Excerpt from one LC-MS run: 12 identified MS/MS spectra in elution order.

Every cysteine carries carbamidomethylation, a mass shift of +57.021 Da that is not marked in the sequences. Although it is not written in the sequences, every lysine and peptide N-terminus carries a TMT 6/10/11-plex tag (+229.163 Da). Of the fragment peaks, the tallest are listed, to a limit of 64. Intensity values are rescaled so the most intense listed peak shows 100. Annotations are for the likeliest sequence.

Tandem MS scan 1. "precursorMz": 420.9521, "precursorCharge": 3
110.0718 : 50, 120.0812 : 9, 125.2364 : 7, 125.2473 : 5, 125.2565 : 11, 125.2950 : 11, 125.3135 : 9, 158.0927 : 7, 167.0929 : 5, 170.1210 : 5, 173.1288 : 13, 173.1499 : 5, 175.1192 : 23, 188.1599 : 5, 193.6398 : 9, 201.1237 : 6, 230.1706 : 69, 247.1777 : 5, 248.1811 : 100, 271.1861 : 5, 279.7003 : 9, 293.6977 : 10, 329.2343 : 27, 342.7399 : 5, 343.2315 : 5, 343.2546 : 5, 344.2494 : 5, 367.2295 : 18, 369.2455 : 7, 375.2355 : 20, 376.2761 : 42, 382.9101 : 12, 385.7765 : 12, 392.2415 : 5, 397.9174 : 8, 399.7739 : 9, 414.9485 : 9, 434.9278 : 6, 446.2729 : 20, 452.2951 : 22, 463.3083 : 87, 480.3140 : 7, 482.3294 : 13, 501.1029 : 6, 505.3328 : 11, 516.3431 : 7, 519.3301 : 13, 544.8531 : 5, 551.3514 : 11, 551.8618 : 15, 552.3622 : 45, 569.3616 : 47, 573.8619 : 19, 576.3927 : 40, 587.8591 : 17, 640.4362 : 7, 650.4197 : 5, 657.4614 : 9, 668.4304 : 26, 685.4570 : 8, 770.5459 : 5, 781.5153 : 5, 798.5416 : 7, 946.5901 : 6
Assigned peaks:
376.2761	y1
463.3083	y2
576.3927	y3
193.6398	b1++
293.6977	b3++
685.4570	b4
343.2315	b4++
798.5416	b5
399.7739	b5++
482.3294	b2-NH3
569.3616	b3-NH3
668.4304	b4-NH3
781.5153	b5-NH3
657.4614	a4
770.5459	a5
414.9485	precursor-H2O+++
230.1706	cleaved tag
Assignment: RLSVLSK
Certainty: 0.98
Intensity explained: 39%
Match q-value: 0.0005
Protein: Amine oxidase (mao, A0A8C5CQL3)
Residues whose order the peaks leave open: L2-S3

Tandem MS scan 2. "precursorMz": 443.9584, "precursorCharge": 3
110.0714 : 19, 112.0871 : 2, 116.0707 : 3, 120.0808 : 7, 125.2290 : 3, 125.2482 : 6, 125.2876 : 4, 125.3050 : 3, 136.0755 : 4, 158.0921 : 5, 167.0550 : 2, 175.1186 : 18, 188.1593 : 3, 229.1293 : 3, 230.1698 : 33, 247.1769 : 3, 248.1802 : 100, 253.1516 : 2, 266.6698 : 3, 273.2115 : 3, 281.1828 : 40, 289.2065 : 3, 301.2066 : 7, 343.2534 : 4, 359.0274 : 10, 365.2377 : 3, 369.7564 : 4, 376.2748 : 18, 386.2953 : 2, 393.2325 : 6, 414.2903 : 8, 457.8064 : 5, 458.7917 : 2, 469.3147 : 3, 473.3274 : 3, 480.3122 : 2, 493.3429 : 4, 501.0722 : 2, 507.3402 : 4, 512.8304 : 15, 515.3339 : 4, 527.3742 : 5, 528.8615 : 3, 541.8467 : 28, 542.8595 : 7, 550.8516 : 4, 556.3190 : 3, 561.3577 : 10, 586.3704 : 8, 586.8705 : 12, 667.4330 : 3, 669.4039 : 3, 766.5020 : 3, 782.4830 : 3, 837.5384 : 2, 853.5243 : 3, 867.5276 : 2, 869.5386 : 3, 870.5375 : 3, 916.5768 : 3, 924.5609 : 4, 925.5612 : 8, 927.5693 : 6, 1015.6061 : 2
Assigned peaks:
175.1186	y1
916.5768	y6
458.7917	y6++
515.3339	y7++
301.2066	b1
414.2903	b2
527.3742	b3
158.0921	y1-NH3
273.2115	a1
386.2953	a2
112.0871	imm R-NH3
230.1698	cleaved tag
Assignment: ALLAEAKR
Certainty: 0.85
Intensity explained: 18%
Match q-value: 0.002
Protein: Vinculin (VCL, A0A8C5FEC1)
Residues whose order the peaks leave open: A4-K7

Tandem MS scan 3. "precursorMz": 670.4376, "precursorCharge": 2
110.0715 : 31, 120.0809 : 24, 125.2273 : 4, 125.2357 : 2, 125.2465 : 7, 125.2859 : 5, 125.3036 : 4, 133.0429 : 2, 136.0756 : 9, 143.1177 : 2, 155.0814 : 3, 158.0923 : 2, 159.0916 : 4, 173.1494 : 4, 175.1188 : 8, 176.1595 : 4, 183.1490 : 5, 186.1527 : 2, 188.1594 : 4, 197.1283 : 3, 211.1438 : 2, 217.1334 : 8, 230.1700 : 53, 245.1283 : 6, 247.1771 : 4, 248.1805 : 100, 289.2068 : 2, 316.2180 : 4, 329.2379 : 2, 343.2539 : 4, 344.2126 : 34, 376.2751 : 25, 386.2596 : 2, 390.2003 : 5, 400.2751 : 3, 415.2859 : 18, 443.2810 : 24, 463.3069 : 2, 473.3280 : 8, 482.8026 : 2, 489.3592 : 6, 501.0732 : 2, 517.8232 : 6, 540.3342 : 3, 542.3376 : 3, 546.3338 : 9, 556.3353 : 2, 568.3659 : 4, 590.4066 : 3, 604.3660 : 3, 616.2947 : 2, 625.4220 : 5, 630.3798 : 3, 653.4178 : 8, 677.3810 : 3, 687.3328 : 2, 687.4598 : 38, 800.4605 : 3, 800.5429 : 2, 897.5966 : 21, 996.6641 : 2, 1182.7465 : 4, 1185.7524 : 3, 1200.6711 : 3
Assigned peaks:
376.2751	y1
489.3592	y2
590.4066	y3
687.4598	y4
800.5429	y5
897.5966	y6
996.6641	y7
344.2126	b1
443.2810	b2
540.3342	b3
653.4178	b4
316.2180	a1
415.2859	a2
625.4220	a4
230.1700	cleaved tag
Assignment: NVPIPTLK
Certainty: 0.99
Intensity explained: 43%
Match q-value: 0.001
Residues whose order the peaks leave open: none

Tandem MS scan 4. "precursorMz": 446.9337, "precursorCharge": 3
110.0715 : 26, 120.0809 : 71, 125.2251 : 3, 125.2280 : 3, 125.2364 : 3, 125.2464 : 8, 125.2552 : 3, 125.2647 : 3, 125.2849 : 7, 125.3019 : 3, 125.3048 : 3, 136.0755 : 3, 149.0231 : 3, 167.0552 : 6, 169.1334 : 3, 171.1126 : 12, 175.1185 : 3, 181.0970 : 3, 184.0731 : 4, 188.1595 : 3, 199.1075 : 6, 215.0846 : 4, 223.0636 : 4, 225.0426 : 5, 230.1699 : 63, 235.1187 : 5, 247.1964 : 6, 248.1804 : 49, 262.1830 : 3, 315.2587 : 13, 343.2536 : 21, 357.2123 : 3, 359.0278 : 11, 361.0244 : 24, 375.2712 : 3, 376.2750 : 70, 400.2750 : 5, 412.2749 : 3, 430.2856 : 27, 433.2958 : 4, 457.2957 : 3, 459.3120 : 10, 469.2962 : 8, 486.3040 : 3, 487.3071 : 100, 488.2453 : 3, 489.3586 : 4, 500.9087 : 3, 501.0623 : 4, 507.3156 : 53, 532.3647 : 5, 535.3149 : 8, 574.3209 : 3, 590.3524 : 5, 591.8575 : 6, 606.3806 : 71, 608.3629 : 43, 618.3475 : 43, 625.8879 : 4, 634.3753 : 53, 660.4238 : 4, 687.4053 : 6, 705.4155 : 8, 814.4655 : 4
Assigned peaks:
376.2750	y1
507.3156	y2
608.3629	y3
705.4155	y4
343.2536	b1
430.2856	b2
487.3071	b3
634.3753	b4
590.3524	y3-H2O
687.4053	y4-H2O
412.2749	b2-H2O
469.2962	b3-H2O
814.4655	b6-H2O
315.2587	a1
459.3120	a3
606.3806	a4
171.1126	internal PT-CO
181.0970	internal PT-H2O
199.1075	internal PT
120.0809	imm F
230.1699	cleaved tag
Assignment: ISGFPTMK
Certainty: 0.99
Intensity explained: 68%
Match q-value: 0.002
Protein: Protein disulfide isomerase family A, member 5 (PDIA5, A0A8C5FN34)
Residues whose order the peaks leave open: none

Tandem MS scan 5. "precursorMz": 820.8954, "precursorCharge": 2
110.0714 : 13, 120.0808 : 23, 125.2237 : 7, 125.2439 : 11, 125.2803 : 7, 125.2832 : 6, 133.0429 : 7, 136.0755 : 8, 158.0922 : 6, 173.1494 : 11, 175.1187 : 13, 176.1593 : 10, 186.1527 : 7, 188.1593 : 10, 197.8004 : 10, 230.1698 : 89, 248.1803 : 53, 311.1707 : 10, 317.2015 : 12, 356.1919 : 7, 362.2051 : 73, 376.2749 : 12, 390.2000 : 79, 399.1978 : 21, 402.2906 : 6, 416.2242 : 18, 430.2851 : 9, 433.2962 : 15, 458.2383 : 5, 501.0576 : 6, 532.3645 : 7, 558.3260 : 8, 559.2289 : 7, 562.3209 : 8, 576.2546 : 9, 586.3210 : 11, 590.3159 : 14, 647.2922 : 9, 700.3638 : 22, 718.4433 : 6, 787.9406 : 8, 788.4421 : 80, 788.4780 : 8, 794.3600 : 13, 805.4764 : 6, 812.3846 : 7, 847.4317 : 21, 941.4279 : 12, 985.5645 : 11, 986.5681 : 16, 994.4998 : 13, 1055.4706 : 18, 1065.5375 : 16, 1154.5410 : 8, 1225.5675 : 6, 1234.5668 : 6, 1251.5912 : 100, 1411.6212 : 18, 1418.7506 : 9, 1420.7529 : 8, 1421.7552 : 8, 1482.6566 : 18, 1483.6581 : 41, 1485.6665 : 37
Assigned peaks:
175.1187	y1
416.2242	y4
576.2546	y5
647.2922	y6
794.3600	y7
941.4279	y8
1055.4706	y9
1154.5410	y10
1251.5912	y11
390.2000	b1
586.3210	b3
700.3638	b4
847.4317	b5
994.4998	b6
1065.5375	b7
1225.5675	b8
158.0922	y1-NH3
399.1978	y4-NH3
559.2289	y5-NH3
1234.5668	y11-NH3
362.2051	a1
558.3260	a3
812.3846	precursor-NH3++
311.1707	internal PVN
458.2383	internal PVNF
120.0808	imm F
133.0429	imm C(cam)
230.1698	cleaved tag
Assignment: CPVNFFACPSGR
Certainty: 0.99
Intensity explained: 55%
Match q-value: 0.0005
Protein: Low density lipoprotein receptor-related protein 1Ab (LOC115543056, A0A8C5FGW0)
Residues whose order the peaks leave open: P9-G11

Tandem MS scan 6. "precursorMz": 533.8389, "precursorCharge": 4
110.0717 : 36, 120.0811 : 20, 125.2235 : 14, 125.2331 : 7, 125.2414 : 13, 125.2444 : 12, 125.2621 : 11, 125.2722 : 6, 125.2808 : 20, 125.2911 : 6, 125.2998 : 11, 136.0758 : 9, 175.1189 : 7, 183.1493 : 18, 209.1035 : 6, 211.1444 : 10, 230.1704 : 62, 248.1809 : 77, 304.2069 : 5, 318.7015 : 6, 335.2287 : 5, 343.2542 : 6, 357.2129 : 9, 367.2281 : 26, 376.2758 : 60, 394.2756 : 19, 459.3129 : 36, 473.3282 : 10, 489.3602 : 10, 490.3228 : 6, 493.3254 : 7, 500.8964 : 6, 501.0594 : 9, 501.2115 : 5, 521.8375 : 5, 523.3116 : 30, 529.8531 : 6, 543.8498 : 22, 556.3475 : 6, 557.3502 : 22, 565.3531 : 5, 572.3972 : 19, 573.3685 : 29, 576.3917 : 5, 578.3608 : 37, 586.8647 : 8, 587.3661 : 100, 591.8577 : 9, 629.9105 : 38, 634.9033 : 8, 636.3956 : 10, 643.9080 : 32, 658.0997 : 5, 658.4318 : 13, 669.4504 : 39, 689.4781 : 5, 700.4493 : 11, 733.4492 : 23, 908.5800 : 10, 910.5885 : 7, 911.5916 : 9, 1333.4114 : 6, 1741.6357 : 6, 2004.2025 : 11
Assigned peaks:
376.2758	y1
523.3116	y2
636.3956	y3
318.7015	y3++
733.4492	y4
367.2281	y4++
908.5800	y12++
394.2756	b3++
493.3254	b5++
543.8498	b6++
587.3661	b7++
643.9080	b8++
700.4493	b9++
459.3129	y2-CH4SO
572.3972	y3-CH4SO
669.4504	y4-CH4SO
335.2287	y4-CH4SO++
578.3608	b7-H2O++
634.9033	b8-H2O++
230.1704	cleaved tag
Assignment: SLKPTTSILPLM[Oxidation]K
Certainty: 0.99
Intensity explained: 51%
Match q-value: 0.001
Residues whose order the peaks leave open: L2-K3, P4-T5

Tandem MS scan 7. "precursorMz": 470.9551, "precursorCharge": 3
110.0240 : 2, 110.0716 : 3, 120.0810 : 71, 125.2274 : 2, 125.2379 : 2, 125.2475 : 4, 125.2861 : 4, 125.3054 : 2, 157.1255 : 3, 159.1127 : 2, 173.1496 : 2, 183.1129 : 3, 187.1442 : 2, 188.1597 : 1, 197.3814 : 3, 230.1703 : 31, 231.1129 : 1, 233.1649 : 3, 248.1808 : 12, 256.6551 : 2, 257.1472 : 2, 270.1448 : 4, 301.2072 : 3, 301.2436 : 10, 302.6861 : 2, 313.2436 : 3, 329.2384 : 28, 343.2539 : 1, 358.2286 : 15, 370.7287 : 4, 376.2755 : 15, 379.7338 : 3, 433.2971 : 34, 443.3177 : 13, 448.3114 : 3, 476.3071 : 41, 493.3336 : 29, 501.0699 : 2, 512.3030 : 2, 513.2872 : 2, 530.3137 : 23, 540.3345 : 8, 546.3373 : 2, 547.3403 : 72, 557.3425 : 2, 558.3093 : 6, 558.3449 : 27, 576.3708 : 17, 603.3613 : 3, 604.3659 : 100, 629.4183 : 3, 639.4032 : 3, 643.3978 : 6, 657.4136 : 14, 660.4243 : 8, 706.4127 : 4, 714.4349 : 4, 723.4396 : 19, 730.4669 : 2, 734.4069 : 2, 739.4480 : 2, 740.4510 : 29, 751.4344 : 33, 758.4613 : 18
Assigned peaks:
376.2755	y1
433.2971	y2
547.3403	y3
660.4243	y4
329.2384	b1
476.3071	b2
604.3659	b3
751.4344	b4
530.3137	y3-NH3
643.3978	y4-NH3
734.4069	b4-NH3
301.2436	a1
448.3114	a2
576.3708	a3
723.4396	a4
120.0810	imm F
230.1703	cleaved tag
Assignment: VFQFLNGK
Certainty: 0.99
Intensity explained: 66%
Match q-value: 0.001
Protein: Large ribosomal subunit protein eL24 (RPL24, A0A8C4YZL5)
Residues whose order the peaks leave open: none

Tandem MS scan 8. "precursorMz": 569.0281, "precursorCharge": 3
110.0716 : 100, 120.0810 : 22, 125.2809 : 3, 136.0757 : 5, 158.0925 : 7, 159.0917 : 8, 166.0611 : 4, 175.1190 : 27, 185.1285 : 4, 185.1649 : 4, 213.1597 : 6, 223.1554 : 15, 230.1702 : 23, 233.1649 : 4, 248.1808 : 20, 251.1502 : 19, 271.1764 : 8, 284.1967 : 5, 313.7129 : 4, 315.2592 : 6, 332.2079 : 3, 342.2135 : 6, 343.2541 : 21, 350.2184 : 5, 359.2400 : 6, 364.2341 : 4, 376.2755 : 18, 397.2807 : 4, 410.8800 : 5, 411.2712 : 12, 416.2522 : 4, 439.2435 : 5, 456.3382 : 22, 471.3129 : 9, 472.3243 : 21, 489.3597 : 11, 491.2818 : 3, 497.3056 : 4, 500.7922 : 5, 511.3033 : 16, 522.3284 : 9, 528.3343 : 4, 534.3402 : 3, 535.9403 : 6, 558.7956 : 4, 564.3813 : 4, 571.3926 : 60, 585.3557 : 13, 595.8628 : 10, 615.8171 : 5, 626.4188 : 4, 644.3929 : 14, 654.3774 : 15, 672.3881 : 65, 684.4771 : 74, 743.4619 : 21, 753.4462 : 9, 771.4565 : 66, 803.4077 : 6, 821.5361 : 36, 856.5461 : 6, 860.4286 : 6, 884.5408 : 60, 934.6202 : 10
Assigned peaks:
175.1190	y1
359.2400	y3
472.3243	y4
571.3926	y5
684.4771	y6
821.5361	y7
411.2712	y7++
934.6202	y8
343.2541	b1
471.3129	b2
528.3343	b3
585.3557	b4
672.3881	b5
771.4565	b6
884.5408	b7
511.3033	b8++
158.0925	y1-NH3
271.1764	y2-NH3
342.2135	y3-NH3
654.3774	b5-H2O
753.4462	b6-H2O
315.2592	a1
644.3929	a5
743.4619	a6
856.5461	a7
185.1285	internal LA
185.1649	internal VL-CO
213.1597	internal VL
223.1554	internal LH-CO
251.1502	internal LH
284.1967	internal VLA
350.2184	internal VLH
364.2341	internal LHL
397.2807	internal LVLA
110.0716	imm H
230.1702	cleaved tag
Assignment: IQGGSVLHLVLALR
Certainty: 0.99
Intensity explained: 79%
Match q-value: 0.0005
Residues whose order the peaks leave open: A12-L13

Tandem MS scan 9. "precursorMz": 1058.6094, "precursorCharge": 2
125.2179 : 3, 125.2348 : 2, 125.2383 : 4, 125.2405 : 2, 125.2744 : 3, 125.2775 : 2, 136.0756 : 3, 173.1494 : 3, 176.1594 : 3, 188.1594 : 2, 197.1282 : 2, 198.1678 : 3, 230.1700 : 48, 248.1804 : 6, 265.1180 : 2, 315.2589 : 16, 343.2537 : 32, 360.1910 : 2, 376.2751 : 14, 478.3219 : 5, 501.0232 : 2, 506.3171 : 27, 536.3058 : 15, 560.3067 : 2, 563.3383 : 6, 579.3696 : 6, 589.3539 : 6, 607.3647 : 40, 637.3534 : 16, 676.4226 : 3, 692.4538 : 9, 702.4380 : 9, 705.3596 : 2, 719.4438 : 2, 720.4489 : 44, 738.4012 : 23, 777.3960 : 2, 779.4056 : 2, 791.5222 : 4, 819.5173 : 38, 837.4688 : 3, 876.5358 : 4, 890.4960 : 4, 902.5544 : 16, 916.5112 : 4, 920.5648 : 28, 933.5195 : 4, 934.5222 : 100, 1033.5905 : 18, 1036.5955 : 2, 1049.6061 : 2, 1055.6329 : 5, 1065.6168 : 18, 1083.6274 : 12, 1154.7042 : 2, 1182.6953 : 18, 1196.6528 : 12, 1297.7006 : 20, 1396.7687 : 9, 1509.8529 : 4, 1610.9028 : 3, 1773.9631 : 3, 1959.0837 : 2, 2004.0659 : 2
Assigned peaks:
376.2751	y1
536.3058	y2
637.3534	y3
738.4012	y4
837.4688	y5
934.5222	y6
1033.5905	y7
1196.6528	y8
1297.7006	y9
1396.7687	y10
1509.8529	y11
1610.9028	y12
1773.9631	y13
343.2537	b1
506.3171	b2
607.3647	b3
720.4489	b4
819.5173	b5
920.5648	b6
1083.6274	b7
1182.6953	b8
916.5112	y6-H2O
589.3539	b3-H2O
702.4380	b4-H2O
902.5544	b6-H2O
1065.6168	b7-H2O
315.2589	a1
478.3219	a2
579.3696	a3
692.4538	a4
791.5222	a5
1055.6329	a7
1154.7042	a8
1049.6061	precursor-H2O++
197.1282	internal VP
265.1180	internal YT
360.1910	internal YVP
136.0756	imm Y
230.1700	cleaved tag
Assignment: LYTLVTYVPVTTCK
Certainty: 0.99
Intensity explained: 90%
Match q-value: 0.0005
Residues whose order the peaks leave open: none

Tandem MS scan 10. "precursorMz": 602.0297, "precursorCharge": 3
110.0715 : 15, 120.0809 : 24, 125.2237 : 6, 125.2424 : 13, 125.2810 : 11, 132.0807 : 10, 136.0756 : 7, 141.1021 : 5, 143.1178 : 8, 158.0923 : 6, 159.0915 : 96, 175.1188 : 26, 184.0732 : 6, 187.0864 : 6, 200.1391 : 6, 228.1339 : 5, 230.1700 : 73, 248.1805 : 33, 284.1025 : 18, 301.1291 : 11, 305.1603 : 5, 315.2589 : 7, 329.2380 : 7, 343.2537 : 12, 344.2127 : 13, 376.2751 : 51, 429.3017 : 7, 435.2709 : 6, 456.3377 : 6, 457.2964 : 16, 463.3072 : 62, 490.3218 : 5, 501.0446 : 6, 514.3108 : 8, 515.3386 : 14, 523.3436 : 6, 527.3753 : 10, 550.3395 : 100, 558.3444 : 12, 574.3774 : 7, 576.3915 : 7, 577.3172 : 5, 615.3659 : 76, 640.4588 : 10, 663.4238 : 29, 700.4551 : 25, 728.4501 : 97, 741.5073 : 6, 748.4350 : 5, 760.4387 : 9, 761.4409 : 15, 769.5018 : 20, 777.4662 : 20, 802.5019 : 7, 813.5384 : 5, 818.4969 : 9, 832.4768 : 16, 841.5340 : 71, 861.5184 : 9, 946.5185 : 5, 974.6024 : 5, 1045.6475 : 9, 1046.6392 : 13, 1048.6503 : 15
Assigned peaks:
376.2751	y1
463.3072	y2
550.3395	y3
663.4238	y4
777.4662	y5
344.2127	b1
457.2964	b2
558.3444	b3
615.3659	b4
728.4501	b5
841.5340	b6
760.4387	y5-NH3
946.5185	y6-NH3
429.3017	a2
700.4551	a5
813.5384	a6
200.1391	internal NL-CO
228.1339	internal NL
301.1291	internal WN
159.0915	imm W
230.1700	cleaved tag
Assignment: NITGILWNLSSK
Certainty: 0.99
Intensity explained: 64%
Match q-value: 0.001
Protein: Plakophilin 3 (PKP3, A0A8C5C8T1)
Residues whose order the peaks leave open: none

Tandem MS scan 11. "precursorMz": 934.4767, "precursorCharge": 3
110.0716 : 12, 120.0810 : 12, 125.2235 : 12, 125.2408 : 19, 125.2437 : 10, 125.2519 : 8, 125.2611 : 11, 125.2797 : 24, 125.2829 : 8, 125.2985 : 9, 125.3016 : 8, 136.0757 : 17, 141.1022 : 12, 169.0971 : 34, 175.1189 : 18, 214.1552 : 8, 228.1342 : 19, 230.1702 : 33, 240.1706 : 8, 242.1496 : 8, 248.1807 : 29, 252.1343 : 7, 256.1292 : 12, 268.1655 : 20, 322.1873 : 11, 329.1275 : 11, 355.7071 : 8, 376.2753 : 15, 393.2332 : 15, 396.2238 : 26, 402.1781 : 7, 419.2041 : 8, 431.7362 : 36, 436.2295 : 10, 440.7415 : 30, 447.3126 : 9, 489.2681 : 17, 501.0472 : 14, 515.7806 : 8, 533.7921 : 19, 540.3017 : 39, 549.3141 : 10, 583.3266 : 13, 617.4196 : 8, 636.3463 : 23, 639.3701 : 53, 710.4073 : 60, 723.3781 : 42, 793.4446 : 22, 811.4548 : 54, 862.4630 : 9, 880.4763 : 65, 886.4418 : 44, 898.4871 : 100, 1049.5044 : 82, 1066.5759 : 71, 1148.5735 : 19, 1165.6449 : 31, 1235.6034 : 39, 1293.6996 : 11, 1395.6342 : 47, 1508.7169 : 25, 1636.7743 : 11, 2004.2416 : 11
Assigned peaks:
175.1189	y1
322.1873	y2
436.2295	y3
549.3141	y4
636.3463	y5
723.3781	y6
886.4418	y7
1049.5044	y8
1148.5735	y9
1235.6034	y10
1395.6342	y11
1508.7169	y12
1636.7743	y13
393.2332	b1
540.3017	b2
639.3701	b3
710.4073	b4
811.4548	b5
898.4871	b6
1066.5759	b8
1165.6449	b9
1293.6996	b10
419.2041	y3-NH3
793.4446	b5-H2O
880.4763	b6-H2O
141.1022	internal PA-CO
169.0971	internal PA
214.1552	internal QL-CO
228.1342	internal VQ
242.1496	internal QL
256.1292	internal SPA
268.1655	internal PAV
396.2238	internal PAVQ
402.1781	internal QLC
120.0810	imm F
136.0757	imm Y
230.1702	cleaved tag
Assignment: YFVATSPAVQLCSVYYSSLNFR
Certainty: 0.99
Intensity explained: 75%
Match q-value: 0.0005
Residues whose order the peaks leave open: P7-A8

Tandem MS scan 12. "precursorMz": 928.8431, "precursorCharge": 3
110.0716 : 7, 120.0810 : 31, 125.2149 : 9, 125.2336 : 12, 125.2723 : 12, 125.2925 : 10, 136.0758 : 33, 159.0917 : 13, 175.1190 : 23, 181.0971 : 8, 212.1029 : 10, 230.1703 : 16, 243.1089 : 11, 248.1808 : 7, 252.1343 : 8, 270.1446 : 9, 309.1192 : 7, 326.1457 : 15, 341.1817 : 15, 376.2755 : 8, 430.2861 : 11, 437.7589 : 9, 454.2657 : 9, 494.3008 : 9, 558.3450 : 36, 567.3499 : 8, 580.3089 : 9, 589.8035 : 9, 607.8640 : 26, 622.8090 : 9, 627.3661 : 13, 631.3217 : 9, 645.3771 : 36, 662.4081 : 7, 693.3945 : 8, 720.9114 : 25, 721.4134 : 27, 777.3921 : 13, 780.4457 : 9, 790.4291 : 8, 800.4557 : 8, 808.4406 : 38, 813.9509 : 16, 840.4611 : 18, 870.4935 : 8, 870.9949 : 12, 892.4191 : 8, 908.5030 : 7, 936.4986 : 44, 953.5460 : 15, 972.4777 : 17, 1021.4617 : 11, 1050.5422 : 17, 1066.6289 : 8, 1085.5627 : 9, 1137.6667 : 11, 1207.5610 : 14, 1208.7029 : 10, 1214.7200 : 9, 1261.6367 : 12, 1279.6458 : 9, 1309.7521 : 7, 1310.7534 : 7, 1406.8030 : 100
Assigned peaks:
175.1190	y1
580.3089	y4
693.3945	y5
840.4611	y6
953.5460	y7
1066.6289	y8
1137.6667	y9
1208.7029	y10
1309.7521	y11
1406.8030	y12
430.2861	b2
558.3450	b3
645.3771	b4
808.4406	b5
936.4986	b6
1050.5422	b7
1279.6458	b9
627.3661	b4-H2O
790.4291	b5-H2O
1261.6367	b9-H2O
780.4457	a5
908.5030	a6
243.1089	internal QN
252.1343	internal PTA-H2O
270.1446	internal PTA
341.1817	internal PTAA
454.2657	internal PTAAL
567.3499	internal PTAALL
120.0810	imm F
136.0758	imm Y
230.1703	cleaved tag
1310.7534	y11 isotope
Assignment: SLQSYQNQTVPTAALLFLYLER
Certainty: 0.99
Intensity explained: 62%
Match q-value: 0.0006
Residues whose order the peaks leave open: S1-L2, Q8-T9, Y19-E21

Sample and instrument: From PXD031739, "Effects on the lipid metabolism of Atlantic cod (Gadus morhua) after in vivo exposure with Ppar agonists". Taxon: Gadus morhua. Sample details: material: liver. Proteins were subjected to digestion with trypsin. Spectra were recorded on Q Exactive using HCD fragmentation.